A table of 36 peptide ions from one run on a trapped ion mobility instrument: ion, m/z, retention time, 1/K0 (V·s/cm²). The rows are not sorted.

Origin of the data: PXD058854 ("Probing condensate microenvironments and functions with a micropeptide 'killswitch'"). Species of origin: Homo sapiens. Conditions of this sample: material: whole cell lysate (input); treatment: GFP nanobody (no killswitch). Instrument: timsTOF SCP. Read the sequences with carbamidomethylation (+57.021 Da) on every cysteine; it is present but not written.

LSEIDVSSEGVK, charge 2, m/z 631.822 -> 1/K0 0.939, RT 26.3 min
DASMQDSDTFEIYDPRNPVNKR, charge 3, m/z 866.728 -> 1/K0 1.022, RT 33.8 min
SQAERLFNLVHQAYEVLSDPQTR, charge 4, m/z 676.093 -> 1/K0 0.894, RT 58.9 min
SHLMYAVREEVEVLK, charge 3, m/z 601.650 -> 1/K0 0.896, RT 36.2 min
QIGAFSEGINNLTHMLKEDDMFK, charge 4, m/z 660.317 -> 1/K0 0.914, RT 56.2 min
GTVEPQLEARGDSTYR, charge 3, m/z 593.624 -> 1/K0 0.856, RT 20.6 min
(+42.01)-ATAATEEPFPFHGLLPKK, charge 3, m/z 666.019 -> 1/K0 0.869, RT 45.4 min
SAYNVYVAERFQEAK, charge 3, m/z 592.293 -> 1/K0 0.908, RT 31.3 min
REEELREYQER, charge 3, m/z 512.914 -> 1/K0 0.803, RT 13.0 min
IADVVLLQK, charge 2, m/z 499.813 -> 1/K0 0.849, RT 34.2 min
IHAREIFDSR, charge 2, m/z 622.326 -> 1/K0 0.948, RT 18.5 min
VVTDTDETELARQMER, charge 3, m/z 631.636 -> 1/K0 0.899, RT 28.6 min
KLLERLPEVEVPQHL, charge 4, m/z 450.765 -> 1/K0 0.776, RT 40.0 min
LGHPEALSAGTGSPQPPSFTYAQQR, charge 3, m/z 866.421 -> 1/K0 0.969, RT 33.0 min
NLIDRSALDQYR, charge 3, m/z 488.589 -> 1/K0 0.782, RT 29.4 min
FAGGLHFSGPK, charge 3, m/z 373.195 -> 1/K0 0.762, RT 27.4 min
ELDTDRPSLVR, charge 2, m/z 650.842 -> 1/K0 0.958, RT 21.9 min
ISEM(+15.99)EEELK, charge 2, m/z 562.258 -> 1/K0 0.898, RT 15.9 min
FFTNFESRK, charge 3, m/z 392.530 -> 1/K0 0.704, RT 26.0 min
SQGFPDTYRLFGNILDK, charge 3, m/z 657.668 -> 1/K0 0.862, RT 50.9 min
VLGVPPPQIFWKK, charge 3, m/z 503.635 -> 1/K0 0.831, RT 44.1 min
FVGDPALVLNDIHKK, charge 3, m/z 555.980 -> 1/K0 0.900, RT 37.4 min
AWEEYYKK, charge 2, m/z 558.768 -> 1/K0 0.886, RT 19.0 min
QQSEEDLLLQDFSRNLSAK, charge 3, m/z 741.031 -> 1/K0 0.972, RT 47.9 min
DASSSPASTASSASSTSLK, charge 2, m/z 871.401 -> 1/K0 1.107, RT 17.7 min
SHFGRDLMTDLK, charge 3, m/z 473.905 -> 1/K0 0.725, RT 28.1 min
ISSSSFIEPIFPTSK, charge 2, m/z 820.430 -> 1/K0 1.055, RT 46.4 min
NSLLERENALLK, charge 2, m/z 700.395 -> 1/K0 1.018, RT 32.2 min
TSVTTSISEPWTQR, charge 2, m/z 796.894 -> 1/K0 1.048, RT 33.7 min
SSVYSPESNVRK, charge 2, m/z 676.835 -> 1/K0 0.972, RT 14.2 min
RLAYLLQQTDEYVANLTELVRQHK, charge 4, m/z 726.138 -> 1/K0 0.929, RT 58.1 min
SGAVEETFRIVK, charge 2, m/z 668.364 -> 1/K0 0.974, RT 30.0 min
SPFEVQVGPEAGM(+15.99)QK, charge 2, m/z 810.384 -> 1/K0 1.055, RT 34.9 min
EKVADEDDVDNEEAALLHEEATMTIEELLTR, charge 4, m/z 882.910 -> 1/K0 0.925, RT 61.3 min
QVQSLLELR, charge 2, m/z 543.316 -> 1/K0 0.881, RT 37.4 min
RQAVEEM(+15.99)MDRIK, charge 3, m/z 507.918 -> 1/K0 0.814, RT 27.6 min